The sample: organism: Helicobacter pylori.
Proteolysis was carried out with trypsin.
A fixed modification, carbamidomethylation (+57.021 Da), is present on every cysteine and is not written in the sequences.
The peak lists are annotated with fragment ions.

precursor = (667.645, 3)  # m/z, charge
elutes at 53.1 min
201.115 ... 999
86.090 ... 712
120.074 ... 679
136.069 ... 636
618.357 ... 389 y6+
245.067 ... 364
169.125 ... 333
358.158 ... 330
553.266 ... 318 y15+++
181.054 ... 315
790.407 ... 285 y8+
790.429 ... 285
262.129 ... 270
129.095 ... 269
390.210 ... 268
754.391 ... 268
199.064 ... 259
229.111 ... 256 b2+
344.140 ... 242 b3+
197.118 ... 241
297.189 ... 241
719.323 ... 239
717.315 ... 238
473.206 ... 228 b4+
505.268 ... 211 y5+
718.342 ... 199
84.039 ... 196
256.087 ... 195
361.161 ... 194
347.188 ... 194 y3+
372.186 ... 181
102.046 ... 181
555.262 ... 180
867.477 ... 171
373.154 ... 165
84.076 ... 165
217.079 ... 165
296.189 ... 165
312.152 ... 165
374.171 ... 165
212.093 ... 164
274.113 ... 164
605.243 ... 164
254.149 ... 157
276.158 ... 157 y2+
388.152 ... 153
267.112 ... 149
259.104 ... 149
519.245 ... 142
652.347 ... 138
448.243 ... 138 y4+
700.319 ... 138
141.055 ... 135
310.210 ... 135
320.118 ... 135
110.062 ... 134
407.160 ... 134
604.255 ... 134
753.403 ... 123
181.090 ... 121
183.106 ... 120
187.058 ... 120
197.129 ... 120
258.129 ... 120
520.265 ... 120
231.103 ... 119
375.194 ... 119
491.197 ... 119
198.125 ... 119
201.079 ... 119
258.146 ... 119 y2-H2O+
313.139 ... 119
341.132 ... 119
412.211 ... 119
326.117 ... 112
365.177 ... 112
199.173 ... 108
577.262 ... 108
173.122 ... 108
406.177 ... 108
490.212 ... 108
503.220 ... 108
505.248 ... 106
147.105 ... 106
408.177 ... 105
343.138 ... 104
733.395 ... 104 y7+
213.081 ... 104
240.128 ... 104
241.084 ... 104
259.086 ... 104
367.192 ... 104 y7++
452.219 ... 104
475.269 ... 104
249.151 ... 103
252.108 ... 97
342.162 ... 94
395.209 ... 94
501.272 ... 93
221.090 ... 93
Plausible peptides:
#1 DIDELYGEEFGDLGTAEK - fairly confident, 90%
Modified residues: none; Formula: C87H129N19O35; Calculated monoisotopic mass: 1999.8898 Da; Matched intensity: 15%; Backbone bonds with an ion: 10 of 17; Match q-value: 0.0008; Neutral mass: 1999.913 Da; Order not shown by the fragments: D1-I2, L5-F10, E17-K18